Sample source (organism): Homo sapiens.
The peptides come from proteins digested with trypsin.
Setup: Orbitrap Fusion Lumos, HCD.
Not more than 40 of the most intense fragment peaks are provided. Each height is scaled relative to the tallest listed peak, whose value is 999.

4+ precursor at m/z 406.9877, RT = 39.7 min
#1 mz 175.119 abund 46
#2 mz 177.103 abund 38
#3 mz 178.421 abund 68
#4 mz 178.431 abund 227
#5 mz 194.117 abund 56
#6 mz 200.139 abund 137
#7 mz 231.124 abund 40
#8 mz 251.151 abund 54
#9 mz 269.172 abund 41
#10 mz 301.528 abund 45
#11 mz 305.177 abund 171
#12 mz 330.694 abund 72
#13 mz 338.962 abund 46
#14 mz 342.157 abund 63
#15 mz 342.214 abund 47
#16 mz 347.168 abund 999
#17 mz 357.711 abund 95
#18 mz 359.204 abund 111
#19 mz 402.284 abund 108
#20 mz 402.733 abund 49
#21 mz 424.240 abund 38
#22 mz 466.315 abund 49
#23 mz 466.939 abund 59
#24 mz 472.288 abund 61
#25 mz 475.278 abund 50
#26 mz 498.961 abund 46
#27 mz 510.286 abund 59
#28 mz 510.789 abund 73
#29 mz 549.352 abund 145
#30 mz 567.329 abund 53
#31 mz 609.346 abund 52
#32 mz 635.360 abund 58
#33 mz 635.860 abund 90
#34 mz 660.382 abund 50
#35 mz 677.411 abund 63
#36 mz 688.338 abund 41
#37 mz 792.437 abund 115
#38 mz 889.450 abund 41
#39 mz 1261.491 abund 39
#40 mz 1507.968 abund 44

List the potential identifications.
#1 NLKHINIDQFVRK (prob. 99%)

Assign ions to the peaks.
402.284 y3 | 549.352 y4 | 677.411 y5 | 792.437 y6 | 510.286 y8 2+ | 635.360 y10 2+ | 660.382 y5-NH3 | 330.694 y5-NH3 2+ | 475.278 b4-H2O | 200.139 a2 | 402.733 precursor-NH3 4+ | 510.789 y8 2+ 13C | 635.860 y10 2+ 13C

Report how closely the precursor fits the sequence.
Taking 406.9875 as the calculated m/z, the error equals +0.5 ppm.

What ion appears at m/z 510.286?
Assignment for m/z 510.286: y8 2+, i.e. the last 8 residues (NIDQFVRK), charge 2+.

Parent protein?
Apolipoprotein B-100 (APOB, P04114), residues 2098 to 2110.